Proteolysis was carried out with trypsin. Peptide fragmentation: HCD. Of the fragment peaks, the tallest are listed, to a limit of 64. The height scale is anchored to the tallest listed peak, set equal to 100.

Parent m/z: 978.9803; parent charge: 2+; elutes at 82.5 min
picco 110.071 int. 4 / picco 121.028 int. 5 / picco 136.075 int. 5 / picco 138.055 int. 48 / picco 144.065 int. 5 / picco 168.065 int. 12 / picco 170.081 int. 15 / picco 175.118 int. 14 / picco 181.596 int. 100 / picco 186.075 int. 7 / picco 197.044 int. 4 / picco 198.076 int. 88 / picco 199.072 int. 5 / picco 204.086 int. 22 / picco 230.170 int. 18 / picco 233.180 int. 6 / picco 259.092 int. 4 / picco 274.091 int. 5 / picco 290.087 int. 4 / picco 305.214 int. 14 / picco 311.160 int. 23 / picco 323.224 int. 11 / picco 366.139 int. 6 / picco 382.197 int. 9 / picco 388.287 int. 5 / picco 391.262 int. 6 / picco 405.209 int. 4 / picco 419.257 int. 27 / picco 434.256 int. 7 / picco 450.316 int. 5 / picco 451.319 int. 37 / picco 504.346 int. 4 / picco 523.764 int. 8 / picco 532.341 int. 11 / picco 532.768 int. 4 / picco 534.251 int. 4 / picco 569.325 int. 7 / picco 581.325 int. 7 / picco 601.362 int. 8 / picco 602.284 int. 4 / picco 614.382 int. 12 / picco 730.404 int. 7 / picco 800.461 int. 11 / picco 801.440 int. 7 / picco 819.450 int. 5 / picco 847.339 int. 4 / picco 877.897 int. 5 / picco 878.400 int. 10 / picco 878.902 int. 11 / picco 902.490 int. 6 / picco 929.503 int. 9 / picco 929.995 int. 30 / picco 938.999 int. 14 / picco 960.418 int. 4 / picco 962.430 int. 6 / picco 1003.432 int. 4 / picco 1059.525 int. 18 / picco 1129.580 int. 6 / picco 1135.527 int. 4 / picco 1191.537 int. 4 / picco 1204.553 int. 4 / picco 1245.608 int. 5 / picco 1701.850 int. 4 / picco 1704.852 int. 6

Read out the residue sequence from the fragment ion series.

Precursor: m/z 978.9803; charge: 2+; neutral mass: 1955.946 Da.

Here is the y series, read from the C-terminus and starting from water plus a proton (19.018):
y1 451.319: +432.301 = K(+304.21)
y2 614.382: +163.063 = Y
y3 800.461: +186.079 = W
y4 929.503: +129.042 = E
y6 1129.580: +200.077 = a mass that would fit A + E
Remainder from the last y ion to MH+: 827.37 = residues not identified by this step

The b series is read from the N-terminus and starts from a proton (1.007):
b1 419.257: +418.250 = N with the terminal +304.21
b2 532.341: +113.084 = L/I

b 532.341 plus y 1129.580 differs from the neutral mass plus two protons by 296.04 = residues not identified by this step

These singly charged ions give only part of the sequence: (tmtpro)-NL<296.04><200.077>EWYK(tmtpro). L is written for L/I.

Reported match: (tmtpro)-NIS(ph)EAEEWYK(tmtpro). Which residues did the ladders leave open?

- S(ph)E: calculated 296.041, observed 296.04
- AE: calculated 200.080, observed 200.077
Total: 1955.953 Da calculated, 1955.946 Da from the precursor.

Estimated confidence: 0.99
Peak annotations:
  451.319 y1
  614.382 y2
  800.461 y3
  929.503 y4
  1129.580 y6
  419.257 b1
  532.341 b2
  601.362 b3-H3PO4
  730.404 b4-H3PO4
  801.440 b5-H3PO4
  1059.525 b7-H3PO4
  1245.608 b8-H3PO4
  391.262 a1
  504.346 a2
  929.995 p-H3PO4²⁺
  136.075 immonium Y
  305.214 whole tag